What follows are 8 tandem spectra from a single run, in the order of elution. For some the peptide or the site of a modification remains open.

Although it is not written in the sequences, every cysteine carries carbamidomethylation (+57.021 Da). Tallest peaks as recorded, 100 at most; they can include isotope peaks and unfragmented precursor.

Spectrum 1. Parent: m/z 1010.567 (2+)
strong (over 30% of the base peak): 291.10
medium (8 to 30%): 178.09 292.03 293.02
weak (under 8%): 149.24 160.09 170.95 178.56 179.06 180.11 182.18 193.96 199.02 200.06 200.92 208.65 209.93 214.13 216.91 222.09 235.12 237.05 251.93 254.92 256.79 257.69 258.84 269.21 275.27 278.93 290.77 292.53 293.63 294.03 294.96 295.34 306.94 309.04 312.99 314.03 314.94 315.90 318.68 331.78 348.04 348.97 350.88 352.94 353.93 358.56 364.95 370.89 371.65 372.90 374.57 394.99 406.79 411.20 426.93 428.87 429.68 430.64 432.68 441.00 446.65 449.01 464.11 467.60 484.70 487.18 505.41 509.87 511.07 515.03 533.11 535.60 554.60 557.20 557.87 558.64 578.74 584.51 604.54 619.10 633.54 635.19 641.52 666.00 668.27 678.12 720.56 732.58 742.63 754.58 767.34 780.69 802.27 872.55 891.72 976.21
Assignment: no reliable match
Measured neutral mass: 2019.119 Da

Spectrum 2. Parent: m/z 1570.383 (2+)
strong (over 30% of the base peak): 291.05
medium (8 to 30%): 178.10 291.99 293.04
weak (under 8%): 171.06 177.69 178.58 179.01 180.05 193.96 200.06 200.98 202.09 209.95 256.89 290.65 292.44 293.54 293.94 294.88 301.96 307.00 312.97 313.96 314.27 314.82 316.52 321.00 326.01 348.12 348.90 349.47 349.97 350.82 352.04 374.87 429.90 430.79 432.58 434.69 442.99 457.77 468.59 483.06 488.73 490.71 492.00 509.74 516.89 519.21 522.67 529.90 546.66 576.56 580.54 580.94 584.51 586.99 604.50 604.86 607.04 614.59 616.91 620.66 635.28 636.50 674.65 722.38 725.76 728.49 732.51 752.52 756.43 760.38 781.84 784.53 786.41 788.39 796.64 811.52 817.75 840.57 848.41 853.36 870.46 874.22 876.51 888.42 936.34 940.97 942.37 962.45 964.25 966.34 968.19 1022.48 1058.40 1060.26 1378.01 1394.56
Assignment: no reliable match
Measured neutral mass: 3138.751 Da

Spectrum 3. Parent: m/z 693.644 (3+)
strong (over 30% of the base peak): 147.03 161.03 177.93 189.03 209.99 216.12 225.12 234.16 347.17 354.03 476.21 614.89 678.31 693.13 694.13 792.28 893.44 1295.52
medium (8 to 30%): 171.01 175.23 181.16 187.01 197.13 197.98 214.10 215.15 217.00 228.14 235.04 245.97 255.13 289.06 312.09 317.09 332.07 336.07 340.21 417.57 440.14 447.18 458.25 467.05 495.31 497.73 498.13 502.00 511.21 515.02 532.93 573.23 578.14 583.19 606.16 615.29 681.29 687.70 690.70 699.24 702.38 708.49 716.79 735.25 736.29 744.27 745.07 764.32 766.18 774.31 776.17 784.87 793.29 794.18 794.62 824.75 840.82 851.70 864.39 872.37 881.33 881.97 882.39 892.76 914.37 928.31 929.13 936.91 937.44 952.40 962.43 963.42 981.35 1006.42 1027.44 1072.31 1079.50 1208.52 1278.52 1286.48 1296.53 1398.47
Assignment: no peptide assigned
Measured neutral mass: 2077.910 Da

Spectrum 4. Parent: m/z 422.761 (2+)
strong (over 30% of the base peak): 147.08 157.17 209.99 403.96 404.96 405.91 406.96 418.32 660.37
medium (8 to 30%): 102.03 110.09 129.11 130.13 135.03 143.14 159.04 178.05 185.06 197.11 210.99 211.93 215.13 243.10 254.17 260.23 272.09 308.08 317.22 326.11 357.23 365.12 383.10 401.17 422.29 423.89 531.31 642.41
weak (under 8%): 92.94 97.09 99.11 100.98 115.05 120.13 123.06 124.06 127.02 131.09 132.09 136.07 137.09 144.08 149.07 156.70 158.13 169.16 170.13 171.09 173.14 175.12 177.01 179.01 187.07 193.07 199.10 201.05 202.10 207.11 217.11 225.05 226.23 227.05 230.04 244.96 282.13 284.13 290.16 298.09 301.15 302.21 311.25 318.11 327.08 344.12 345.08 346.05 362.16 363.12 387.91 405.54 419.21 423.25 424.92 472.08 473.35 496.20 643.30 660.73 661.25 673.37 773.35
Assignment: ALELTGLK, probability 99%
Matched intensity: 29% | Measured neutral mass: 843.507 Da
Peak assignments: 129.11 [y1-H2O], 147.08 [y1], 157.17 [a2], 185.06 [b2], 209.99 [y4 2+], 260.23 [y2], 317.22 [y3], 418.32 [y4], 419.21 [y4 13C], 531.31 [y5], 660.37 [y6]

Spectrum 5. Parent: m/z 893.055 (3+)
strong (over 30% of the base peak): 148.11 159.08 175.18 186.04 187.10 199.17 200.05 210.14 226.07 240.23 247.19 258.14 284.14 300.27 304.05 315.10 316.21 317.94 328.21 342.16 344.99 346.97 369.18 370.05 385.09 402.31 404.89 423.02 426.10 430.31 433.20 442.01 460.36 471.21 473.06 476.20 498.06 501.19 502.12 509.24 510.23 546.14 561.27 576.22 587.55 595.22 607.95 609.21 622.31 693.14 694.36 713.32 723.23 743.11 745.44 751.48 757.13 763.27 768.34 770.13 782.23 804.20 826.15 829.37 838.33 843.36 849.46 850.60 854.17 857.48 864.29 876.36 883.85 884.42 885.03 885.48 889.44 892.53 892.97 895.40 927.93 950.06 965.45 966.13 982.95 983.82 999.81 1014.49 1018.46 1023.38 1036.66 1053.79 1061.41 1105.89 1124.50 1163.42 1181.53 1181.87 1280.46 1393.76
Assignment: unassigned
Measured neutral mass: 2676.143 Da

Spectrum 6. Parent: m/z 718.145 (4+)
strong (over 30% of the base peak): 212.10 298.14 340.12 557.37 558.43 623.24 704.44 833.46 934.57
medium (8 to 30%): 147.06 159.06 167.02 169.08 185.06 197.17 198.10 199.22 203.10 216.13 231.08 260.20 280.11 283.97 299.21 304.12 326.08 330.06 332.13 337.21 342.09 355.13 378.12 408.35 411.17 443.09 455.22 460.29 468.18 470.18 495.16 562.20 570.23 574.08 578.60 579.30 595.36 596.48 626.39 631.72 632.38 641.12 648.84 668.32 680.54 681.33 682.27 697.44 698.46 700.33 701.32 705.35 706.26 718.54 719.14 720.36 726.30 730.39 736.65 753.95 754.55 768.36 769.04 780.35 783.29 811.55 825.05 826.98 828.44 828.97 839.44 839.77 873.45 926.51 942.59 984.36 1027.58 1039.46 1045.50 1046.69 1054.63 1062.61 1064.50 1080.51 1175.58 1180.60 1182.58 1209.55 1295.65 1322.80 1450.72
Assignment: EGDPNQLSKEELKLLLQTEFPSLLK, probability 99%
Matched intensity: 32% | Measured neutral mass: 2868.551 Da
Peak assignments: 147.06 [y1], 159.06 [a2], 169.08 [b2-H2O], 260.20 [y2], 460.29 [y4], 495.16 [b5-H2O], 557.37 [y5], 558.43 [y5 13C], 623.24 [b6-H2O], 704.44 [y6], 705.35 [y6 13C], 833.46 [y7], 934.57 [y8], 1062.61 [y9], 1080.51 [b10-H2O], 1175.58 [y10], 1209.55 [b11-H2O], 1450.72 [b13-H2O]

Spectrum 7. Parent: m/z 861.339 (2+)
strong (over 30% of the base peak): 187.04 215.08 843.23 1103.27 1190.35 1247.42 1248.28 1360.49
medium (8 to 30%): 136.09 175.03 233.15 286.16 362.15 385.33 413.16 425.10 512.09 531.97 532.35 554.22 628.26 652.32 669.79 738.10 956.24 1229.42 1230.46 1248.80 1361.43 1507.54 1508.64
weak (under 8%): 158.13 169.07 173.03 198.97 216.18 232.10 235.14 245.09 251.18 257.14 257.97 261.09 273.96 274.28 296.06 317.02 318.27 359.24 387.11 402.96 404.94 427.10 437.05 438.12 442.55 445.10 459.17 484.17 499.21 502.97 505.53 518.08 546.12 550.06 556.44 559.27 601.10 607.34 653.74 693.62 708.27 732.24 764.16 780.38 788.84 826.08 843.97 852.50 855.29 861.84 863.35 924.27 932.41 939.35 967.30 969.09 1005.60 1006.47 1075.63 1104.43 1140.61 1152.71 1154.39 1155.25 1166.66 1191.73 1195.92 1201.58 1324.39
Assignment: not identified
Measured neutral mass: 1720.663 Da

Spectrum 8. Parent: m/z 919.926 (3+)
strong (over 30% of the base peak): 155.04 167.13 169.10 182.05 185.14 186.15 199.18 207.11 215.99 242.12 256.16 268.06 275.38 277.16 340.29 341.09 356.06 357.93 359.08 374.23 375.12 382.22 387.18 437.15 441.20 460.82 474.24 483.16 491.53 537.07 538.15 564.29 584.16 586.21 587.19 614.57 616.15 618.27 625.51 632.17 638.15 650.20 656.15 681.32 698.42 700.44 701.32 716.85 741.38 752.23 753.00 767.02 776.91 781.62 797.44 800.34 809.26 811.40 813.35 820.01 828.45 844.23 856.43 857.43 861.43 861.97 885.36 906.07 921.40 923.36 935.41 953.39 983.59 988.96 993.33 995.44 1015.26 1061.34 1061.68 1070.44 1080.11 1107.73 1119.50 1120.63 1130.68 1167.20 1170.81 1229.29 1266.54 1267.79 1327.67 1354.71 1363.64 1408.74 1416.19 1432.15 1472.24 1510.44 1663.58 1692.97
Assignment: no reliable match
Measured neutral mass: 2756.756 Da

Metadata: Cleavage enzyme: trypsin. The experiment used HCD for fragmentation. Low-resolution MS/MS; allow 0.5 m/z on fragment masses.